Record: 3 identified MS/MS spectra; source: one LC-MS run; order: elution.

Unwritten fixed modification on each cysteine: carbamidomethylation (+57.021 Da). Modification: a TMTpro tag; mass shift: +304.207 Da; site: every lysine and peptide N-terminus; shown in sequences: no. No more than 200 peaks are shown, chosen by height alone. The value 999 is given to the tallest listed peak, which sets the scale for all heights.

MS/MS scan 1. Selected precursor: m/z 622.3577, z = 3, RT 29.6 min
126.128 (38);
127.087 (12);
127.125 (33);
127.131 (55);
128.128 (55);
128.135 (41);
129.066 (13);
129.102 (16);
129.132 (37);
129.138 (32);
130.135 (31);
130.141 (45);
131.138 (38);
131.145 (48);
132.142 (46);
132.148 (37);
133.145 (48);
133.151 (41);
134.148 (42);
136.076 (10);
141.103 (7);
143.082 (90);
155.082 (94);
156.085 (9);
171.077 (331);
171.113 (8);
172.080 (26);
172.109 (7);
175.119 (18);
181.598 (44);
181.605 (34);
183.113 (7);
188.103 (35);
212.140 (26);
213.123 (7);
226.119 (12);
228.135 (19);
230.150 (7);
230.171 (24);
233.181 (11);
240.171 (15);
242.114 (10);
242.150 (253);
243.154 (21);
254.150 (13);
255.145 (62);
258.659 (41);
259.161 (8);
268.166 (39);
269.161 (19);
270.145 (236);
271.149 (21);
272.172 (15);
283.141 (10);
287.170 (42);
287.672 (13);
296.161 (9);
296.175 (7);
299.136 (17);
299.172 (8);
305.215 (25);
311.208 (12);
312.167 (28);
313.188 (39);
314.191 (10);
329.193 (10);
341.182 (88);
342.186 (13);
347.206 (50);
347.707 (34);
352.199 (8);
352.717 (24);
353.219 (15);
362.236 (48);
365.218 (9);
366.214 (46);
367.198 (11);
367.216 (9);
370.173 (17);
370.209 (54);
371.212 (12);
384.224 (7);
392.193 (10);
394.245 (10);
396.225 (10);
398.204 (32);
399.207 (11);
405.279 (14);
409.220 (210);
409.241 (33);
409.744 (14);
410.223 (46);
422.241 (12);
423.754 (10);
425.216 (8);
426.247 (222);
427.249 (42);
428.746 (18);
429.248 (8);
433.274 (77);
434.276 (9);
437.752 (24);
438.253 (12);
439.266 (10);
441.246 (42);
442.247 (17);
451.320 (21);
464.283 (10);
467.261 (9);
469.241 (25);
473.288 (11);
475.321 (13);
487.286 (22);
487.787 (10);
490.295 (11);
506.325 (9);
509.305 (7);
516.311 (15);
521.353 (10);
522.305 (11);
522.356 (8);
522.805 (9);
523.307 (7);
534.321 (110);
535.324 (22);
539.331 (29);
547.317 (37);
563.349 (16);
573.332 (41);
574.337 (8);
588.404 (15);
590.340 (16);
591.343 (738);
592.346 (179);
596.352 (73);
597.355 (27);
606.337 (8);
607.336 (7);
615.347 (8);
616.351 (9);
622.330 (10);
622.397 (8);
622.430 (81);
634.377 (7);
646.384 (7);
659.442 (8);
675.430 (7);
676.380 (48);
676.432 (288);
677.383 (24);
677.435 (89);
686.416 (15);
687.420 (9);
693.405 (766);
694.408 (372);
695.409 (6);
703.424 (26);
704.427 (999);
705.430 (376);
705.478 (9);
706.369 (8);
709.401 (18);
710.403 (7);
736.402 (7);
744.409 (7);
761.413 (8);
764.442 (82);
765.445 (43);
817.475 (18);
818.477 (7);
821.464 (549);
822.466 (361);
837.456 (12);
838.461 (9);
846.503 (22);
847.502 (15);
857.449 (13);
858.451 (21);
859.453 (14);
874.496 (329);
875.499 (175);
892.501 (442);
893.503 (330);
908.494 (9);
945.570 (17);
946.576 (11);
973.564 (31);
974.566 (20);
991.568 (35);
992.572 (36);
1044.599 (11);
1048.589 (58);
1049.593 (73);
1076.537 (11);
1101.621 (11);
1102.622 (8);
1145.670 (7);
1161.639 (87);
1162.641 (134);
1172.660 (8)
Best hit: GATGLP(ox)GVAGAPGLPGPR
Probability correct: 0.90
Next best: none close
Cleavages seen: 17 of 17
Neutral mass: 1864.051 Da
Fragment ions: 175.119 y1, 272.172 y2, 329.193 y3, 426.247 y4, 539.331 y5, 596.352 y6, 693.405 y7, 347.206 y7++, 764.442 y8, 821.464 y9, 892.501 y10, 991.568 y11, 1048.589 y12, 1161.639 y13, 362.236 b1, 433.274 b2, 534.321 b3, 591.343 b4, 704.427 b5, 817.475 b6, 874.496 b7, 973.564 b8, 1044.599 b9, 1101.621 b10, 1172.660 b11, 255.145 y2-NH3, 312.167 y3-NH3, 409.220 y4-NH3, 522.305 y5-NH3, 676.380 y7-NH3, 516.311 b3-H2O, 573.332 b4-H2O, 686.416 b5-H2O, 405.279 a2, 506.325 a3, 563.349 a4, 676.432 a5, 846.503 a7, 945.570 a8, 616.351 prec-H2O+++, 127.087 int PG-CO, 129.066 int AG, 143.082 int P(ox)G-CO, 155.082 int PG, 171.077 int P(ox)G, 171.113 int GL, 226.119 int GAP, 228.135 int GVA, 268.166 int PGL, 270.145 int P(ox)GV, 283.141 int GAPG, 299.172 int VAGA, 341.182 int GLP(ox)G, 365.218 int PGLP, 398.204 int P(ox)GVAG, 422.241 int PGLPG, 469.241 int P(ox)GVAGA, 305.215 tag ion, 126.128 tag reporter, 127.125 tag reporter, 127.131 tag reporter, 128.128 tag reporter, 128.135 tag reporter, 129.132 tag reporter, 129.138 tag reporter, 130.135 tag reporter, 130.141 tag reporter, 131.138 tag reporter, 131.145 tag reporter, 132.142 tag reporter, 132.148 tag reporter, 133.145 tag reporter, 133.151 tag reporter, 134.148 tag reporter, 156.085 int PG iso1, 172.080 int P(ox)G iso1, 271.149 int P(ox)GV iso1, 342.186 int GLP(ox)G iso1, 347.707 y7++ iso1, 399.207 int P(ox)GVAG iso1, 410.223 y4-NH3 iso1, 427.249 y4 iso1, 434.276 b2 iso1, 523.307 y5-NH3 iso1, 535.324 b3 iso1, 574.337 b4-H2O iso1, 592.346 b4 iso1, 597.355 y6 iso1, 677.383 y7-NH3 iso1, 677.435 a5 iso1, 687.420 b5-H2O iso1, 694.408 y7 iso1, 695.409 y7 iso2, 705.430 b5 iso1, 765.445 y8 iso1, 818.477 b6 iso1, 822.466 y9 iso1, 847.502 a7 iso1, 875.499 b7 iso1, 893.503 y10 iso1, 946.576 a8 iso1, 974.566 b8 iso1, 992.572 y11 iso1, 1049.593 y12 iso1, 1102.622 b10 iso1

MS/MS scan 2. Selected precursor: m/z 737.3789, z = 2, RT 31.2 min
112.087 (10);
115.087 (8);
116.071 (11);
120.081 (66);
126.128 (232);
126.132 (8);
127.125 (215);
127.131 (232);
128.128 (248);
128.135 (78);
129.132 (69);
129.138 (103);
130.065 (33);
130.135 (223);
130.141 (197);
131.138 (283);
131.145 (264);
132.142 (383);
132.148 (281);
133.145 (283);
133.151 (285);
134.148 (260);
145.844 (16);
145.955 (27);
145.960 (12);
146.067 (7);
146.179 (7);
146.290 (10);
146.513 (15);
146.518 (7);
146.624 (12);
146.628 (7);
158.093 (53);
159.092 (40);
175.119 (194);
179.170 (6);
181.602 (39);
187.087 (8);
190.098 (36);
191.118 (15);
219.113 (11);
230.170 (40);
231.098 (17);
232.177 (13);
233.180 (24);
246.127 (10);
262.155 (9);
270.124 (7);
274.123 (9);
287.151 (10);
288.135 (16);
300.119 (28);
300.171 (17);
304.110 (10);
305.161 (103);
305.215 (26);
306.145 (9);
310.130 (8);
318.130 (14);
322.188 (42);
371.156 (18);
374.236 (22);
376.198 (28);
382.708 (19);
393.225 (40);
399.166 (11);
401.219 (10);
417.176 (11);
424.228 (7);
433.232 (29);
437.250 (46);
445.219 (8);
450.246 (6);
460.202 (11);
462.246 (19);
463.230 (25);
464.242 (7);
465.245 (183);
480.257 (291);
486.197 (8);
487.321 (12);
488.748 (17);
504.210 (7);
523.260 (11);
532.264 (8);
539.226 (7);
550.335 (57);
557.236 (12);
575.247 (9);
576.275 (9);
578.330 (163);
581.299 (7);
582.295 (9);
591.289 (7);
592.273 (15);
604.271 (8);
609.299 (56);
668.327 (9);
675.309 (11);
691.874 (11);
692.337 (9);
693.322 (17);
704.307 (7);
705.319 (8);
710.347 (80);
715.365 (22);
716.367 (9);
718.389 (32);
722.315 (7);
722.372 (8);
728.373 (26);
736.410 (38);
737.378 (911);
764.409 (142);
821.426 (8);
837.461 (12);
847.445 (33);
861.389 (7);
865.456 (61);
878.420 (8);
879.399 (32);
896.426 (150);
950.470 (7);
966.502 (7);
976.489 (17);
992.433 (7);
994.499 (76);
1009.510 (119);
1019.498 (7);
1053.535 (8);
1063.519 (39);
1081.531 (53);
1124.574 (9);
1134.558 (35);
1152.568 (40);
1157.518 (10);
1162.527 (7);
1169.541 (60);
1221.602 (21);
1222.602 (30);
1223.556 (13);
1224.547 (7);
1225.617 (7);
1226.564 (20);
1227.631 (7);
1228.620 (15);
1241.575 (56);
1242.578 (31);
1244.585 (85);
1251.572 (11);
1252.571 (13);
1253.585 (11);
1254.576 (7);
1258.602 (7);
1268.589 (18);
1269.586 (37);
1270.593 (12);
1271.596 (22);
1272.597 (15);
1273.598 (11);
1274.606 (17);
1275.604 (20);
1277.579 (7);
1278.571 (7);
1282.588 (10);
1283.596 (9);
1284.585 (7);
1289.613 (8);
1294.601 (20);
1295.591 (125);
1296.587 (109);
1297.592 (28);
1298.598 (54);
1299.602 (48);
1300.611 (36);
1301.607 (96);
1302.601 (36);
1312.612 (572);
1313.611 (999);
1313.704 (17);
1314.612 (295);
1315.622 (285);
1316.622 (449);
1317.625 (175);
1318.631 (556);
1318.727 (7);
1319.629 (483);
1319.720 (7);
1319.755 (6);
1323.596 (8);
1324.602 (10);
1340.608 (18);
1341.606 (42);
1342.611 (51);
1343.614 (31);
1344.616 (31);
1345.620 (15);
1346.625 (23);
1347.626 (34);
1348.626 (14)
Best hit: CIWTESAFR
Probability correct: 0.99
Next best: none close
Cleavages seen: 8 of 8
Neutral mass: 1472.743 Da
Fragment ions: 175.119 y1, 322.188 y2, 393.225 y3, 480.257 y4, 609.299 y5, 710.347 y6, 896.426 y7, 1009.510 y8, 465.245 b1, 578.330 b2, 764.409 b3, 865.456 b4, 994.499 b5, 1081.531 b6, 1152.568 b7, 158.093 y1-NH3, 305.161 y2-NH3, 376.198 y3-NH3, 462.246 y4-H2O, 463.230 y4-NH3, 591.289 y5-H2O, 592.273 y5-NH3, 692.337 y6-H2O, 693.322 y6-NH3, 878.420 y7-H2O, 879.399 y7-NH3, 847.445 b4-H2O, 976.489 b5-H2O, 1063.519 b6-H2O, 1134.558 b7-H2O, 437.250 a1, 550.335 a2, 837.461 a4, 966.502 a5, 1053.535 a6, 1124.574 a7, 728.373 prec-H2O++, 737.378 prec++, 288.135 int SAF-H2O, 300.119 int TES-H2O, 306.145 int SAF, 318.130 int TES, 399.166 int WTE-H2O, 401.219 int IWT, 417.176 int WTE, 504.210 int WTES, 112.087 R-NH3 immonium, 120.081 F immonium, 159.092 W immonium, 305.215 tag ion, 126.128 tag reporter, 126.132 tag reporter, 127.125 tag reporter, 127.131 tag reporter, 128.128 tag reporter, 128.135 tag reporter, 129.132 tag reporter, 129.138 tag reporter, 130.135 tag reporter, 130.141 tag reporter, 131.138 tag reporter, 131.145 tag reporter, 132.142 tag reporter, 132.148 tag reporter, 133.145 tag reporter, 133.151 tag reporter, 134.148 tag reporter

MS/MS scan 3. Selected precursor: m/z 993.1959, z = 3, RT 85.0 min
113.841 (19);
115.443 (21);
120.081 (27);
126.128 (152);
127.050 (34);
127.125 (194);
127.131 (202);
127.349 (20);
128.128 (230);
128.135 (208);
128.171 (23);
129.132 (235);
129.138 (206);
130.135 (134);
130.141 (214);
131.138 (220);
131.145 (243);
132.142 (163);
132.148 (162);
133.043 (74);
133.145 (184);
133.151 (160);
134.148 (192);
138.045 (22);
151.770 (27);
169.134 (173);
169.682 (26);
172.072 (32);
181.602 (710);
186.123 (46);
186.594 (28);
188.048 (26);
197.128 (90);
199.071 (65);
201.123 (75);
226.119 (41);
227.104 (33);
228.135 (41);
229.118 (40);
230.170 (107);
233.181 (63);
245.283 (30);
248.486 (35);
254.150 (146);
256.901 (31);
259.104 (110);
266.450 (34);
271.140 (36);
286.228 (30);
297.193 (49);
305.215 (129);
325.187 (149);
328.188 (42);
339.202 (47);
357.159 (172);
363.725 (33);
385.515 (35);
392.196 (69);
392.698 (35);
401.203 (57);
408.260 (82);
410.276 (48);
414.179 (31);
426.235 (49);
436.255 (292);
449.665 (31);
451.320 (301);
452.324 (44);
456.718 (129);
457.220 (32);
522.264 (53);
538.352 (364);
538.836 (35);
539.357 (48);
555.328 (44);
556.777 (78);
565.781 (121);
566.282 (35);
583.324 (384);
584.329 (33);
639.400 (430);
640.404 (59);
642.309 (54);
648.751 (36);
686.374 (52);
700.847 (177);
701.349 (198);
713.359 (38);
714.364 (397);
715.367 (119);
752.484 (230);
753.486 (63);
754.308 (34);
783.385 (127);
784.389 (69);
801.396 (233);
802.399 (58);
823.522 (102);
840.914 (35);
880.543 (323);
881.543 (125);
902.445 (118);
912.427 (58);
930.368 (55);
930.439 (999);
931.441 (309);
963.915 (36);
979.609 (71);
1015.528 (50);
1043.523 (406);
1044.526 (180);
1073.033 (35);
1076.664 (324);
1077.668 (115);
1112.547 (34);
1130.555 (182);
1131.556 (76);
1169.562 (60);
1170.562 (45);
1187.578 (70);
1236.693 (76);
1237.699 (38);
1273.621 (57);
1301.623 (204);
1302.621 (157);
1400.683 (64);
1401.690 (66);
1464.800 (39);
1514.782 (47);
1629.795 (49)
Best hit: MFMSELSGNVIDICPVGALTSK
Probability correct: 0.99
Next best: none close
Cleavages seen: 20 of 21
Neutral mass: 2976.566 Da
Fragment ions: 451.320 y1, 538.352 y2, 639.400 y3, 752.484 y4, 823.522 y5, 880.543 y6, 979.609 y7, 1076.664 y8, 538.836 y8++, 1236.693 y9, 1464.800 y11, 436.255 b1, 583.324 b2, 714.364 b3, 801.396 b4, 930.439 b5, 1043.523 b6, 1130.555 b7, 1187.578 b8, 1301.623 b9, 1400.683 b10, 783.385 b4-H2O, 912.427 b5-H2O, 1112.547 b7-H2O, 1169.562 b8-H2O, 408.260 a1, 555.328 a2, 686.374 a3, 902.445 a5, 1015.528 a6, 1273.621 a9, 169.134 int PV-CO, 172.072 int GN, 197.128 int PV, 201.123 int LS, 228.135 int VGA, 229.118 int ID, 254.150 int PVG, 259.104 int SGN, 271.140 int GNV, 325.187 int PVGA, 328.188 int VID, 357.159 int CPV, 414.179 int CPVG, 120.081 F immonium, 133.043 C(cam) immonium, 305.215 tag ion, 126.128 tag reporter, 127.125 tag reporter, 127.131 tag reporter, 128.128 tag reporter, 128.135 tag reporter, 129.132 tag reporter, 129.138 tag reporter, 130.135 tag reporter, 130.141 tag reporter, 131.138 tag reporter, 131.145 tag reporter, 132.142 tag reporter, 132.148 tag reporter, 133.145 tag reporter, 133.151 tag reporter, 134.148 tag reporter, 452.324 y1 iso1, 539.357 y2 iso1, 584.329 b2 iso1, 640.404 y3 iso1, 715.367 b3 iso1, 753.486 y4 iso1, 784.389 b4-H2O iso1, 802.399 b4 iso1, 881.543 y6 iso1, 931.441 b5 iso1, 1044.526 b6 iso1, 1077.668 y8 iso1, 1131.556 b7 iso1, 1170.562 b8-H2O iso1, 1237.699 y9 iso1, 1302.621 b9 iso1, 1401.690 b10 iso1

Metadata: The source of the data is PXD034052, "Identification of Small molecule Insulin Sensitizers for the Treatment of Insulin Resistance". The sample was taken from Mus musculus. Conditions of this sample: multiplex: pooled TMTpro-16plex channels of mixed experimental conditions. The peptides come from proteins digested with trypsin. Fragmentation: HCD; instrument: Orbitrap Eclipse.